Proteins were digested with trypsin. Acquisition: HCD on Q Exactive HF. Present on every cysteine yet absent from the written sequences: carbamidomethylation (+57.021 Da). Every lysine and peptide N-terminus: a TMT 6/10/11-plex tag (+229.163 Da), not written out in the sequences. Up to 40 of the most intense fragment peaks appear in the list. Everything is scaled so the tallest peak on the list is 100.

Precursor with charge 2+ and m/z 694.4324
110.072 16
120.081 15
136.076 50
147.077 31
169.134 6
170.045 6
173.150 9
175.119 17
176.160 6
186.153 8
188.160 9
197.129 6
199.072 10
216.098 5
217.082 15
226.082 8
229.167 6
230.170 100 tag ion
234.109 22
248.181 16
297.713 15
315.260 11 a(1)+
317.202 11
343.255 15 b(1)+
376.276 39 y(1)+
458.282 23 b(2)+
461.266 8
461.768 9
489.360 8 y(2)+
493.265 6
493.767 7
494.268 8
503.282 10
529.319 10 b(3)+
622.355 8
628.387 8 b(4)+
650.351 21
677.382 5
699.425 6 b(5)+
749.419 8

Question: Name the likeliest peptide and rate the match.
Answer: LDAVAAELK (confidence 99%)

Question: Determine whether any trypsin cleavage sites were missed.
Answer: No missed cleavages.